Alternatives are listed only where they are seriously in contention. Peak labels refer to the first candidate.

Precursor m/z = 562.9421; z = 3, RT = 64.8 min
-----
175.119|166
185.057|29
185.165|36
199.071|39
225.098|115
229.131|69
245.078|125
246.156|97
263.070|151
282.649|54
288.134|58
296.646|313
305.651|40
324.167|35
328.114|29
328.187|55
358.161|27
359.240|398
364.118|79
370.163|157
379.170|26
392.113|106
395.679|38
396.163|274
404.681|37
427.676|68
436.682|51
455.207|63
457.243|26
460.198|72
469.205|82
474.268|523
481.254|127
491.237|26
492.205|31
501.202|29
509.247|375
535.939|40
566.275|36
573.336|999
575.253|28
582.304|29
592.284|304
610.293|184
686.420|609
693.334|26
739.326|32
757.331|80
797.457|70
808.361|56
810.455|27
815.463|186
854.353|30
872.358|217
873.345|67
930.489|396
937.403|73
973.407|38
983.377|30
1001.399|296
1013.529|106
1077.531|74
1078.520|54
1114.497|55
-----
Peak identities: y1 at 175.12; y2 at 246.16; y3 at 359.24; y4 at 474.27; y5 at 573.34; y6 at 686.42; y7 at 815.46; y8 at 930.49; y9 at 1077.53; b2 at 225.10; b4 at 396.16; b5 at 509.25; b6 at 610.29; b6²⁺ at 305.65; b7 at 757.33; b7²⁺ at 379.17; b8 at 872.36; b8²⁺ at 436.68; b9 at 1001.40; b9²⁺ at 501.20; y2-NH3 at 229.13; y4-NH3 at 457.24; y7-H2O at 797.46; y9-CH4SO at 1013.53; b5-H2O at 491.24; b6-H2O at 592.28; b6-H2O²⁺ at 296.65; b7-CH4SO at 693.33; b7-H2O at 739.33; b7-H2O²⁺ at 370.16; b8-CH4SO at 808.36; b8-H2O at 854.35; b8-H2O²⁺ at 427.68; b9-CH4SO at 937.40; a5 at 481.25; a6 at 582.30; a9 at 973.41; internal DE at 245.08; internal M[Oxidation]D at 263.07; internal IVD at 328.19; internal DEI at 358.16; internal TM[Oxidation]D at 364.12; internal M[Oxidation]DE at 392.11
Matches: {"HSGNLTM[Oxidation]DEIVDIAR": 0.99}
Modifications: oxidation on M7
Chemical formula: C69H115N21O26S
Theoretical neutral mass: 1685.8043 Da
Error: +0.1 ppm
Protein match: Large ribosomal subunit protein uL11 (RvY_02609-1, A0A1D1UP18)
Location: 100-114

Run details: Species in the dataset: Ramazzottius varieornatus and Hypsibius exemplaris. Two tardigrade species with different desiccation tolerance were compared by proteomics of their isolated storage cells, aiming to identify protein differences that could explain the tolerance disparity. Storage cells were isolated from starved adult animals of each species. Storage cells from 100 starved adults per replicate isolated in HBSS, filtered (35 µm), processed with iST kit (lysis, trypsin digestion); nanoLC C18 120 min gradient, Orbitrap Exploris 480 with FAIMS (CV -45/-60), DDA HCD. Sample details: material: storage cells; treatment: starved 48 h. The peptides result from digestion with trypsin. Peptides were fragmented with HCD and the spectra were recorded on Orbitrap Exploris 480.